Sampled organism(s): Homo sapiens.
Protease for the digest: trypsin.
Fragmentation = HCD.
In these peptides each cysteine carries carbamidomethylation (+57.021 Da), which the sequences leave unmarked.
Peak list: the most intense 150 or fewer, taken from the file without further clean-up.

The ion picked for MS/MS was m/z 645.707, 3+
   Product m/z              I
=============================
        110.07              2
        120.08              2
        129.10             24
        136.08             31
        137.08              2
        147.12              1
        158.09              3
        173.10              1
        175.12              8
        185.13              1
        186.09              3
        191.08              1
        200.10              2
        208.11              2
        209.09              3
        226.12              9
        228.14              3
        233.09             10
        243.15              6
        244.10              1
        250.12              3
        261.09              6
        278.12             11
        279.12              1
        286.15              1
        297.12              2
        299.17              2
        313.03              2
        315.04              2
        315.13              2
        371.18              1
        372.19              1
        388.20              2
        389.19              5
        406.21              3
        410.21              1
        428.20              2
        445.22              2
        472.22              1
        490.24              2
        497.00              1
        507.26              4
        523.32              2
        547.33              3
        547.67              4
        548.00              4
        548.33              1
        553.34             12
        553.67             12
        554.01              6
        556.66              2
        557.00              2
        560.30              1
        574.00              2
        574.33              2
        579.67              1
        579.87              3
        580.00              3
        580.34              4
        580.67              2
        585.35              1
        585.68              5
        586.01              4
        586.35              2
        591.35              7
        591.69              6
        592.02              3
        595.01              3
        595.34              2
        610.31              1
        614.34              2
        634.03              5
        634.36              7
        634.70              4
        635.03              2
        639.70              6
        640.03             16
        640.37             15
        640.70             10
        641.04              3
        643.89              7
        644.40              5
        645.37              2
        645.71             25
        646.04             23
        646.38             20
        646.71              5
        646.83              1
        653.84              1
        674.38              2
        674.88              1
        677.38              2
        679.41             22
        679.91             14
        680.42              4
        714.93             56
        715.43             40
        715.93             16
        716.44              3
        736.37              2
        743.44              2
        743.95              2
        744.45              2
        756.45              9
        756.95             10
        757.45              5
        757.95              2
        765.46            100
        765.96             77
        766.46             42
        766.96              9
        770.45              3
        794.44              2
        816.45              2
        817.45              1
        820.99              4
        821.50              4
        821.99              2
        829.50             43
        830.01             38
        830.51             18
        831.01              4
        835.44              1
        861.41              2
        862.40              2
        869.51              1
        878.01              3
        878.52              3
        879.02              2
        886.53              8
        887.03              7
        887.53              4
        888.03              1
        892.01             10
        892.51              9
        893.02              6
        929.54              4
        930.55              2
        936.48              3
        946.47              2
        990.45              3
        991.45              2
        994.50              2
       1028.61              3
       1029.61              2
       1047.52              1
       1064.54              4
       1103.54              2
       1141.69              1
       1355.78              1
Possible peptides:
  YNKTAAQIVLRFNIQR | 99%
PTMs: none; Elemental formula: C87H143N27O23; Theoretical neutral mass: 1934.0850 Da; Intensity explained: 80%; Bonds covered: 10 of 15; Taxon: Homo sapiens; Residues the ladder does not order: V9-R11, F12-Q15
Peak labels:
- 175.12: y1+
- 677.38: y5+
- 523.32: y8++
- 579.87: y9++
- 643.89: y10++
- 679.41: y11++
- 714.93: y12++
- 765.46: y13++
- 829.50: y14++
- 553.34: y14+++
- 886.53: y15++
- 591.35: y15+++
- 278.12: b2+
- 406.21: b3+
- 507.26: b4+
- 158.09: y1-NH3+
- 286.15: y2-NH3+
- 816.45: y6-NH3+
- 929.54: y7-NH3+
- 1028.61: y8-NH3+
- 1141.69: y9-NH3+
- 756.45: y13-H2O++
- 820.99: y14-NH3++
- 878.01: y15-NH3++
- 261.09: b2-NH3+
- 388.20: b3-H2O+
- 389.19: b3-NH3+
- 490.24: b4-NH3+
- 250.12: a2+
- 639.70: parent-H2O+++
- 640.03: parent-NH3+++
- 645.71: parent+++
- 173.10: internal-TA
- 200.10: internal-AQ
- 228.14: internal-NI
- 243.15: internal-NK
- 372.19: internal-TAAQ
- 120.08: F immonium
- 136.08: Y immonium
- 137.08: Y immonium isotope
- 279.12: b2+ isotope
- 553.67: y14+++ isotope
- 554.01: y14+++ 2nd isotope
- 591.69: y15+++ isotope
- 592.02: y15+++ 2nd isotope
- 640.37: parent-NH3+++ isotope
- 640.70: parent-NH3+++ 2nd isotope
- 641.04: parent-NH3+++ 3rd isotope
- 644.40: y10++ isotope
- 646.04: parent+++ isotope
- 646.38: parent+++ 2nd isotope
- 646.71: parent+++ 3rd isotope
- 679.91: y11++ isotope
- 680.42: y11++ 2nd isotope
- 715.43: y12++ isotope
- 715.93: y12++ 2nd isotope
- 716.44: y12++ 3rd isotope
- 756.95: y13-H2O++ isotope
- 757.45: y13-H2O++ 2nd isotope
- 757.95: y13-H2O++ 3rd isotope
- 765.96: y13++ isotope
- 766.46: y13++ 2nd isotope
- 766.96: y13++ 3rd isotope
- 817.45: y6-NH3+ isotope
- 821.50: y14-NH3++ isotope
- 821.99: y14-NH3++ 2nd isotope
- 830.01: y14++ isotope
- 830.51: y14++ 2nd isotope
- 831.01: y14++ 3rd isotope
- 878.52: y15-NH3++ isotope
- 879.02: y15-NH3++ 2nd isotope
- 887.03: y15++ isotope
- 887.53: y15++ 2nd isotope
- 888.03: y15++ 3rd isotope
- 930.55: y7-NH3+ isotope
- 1029.61: y8-NH3+ isotope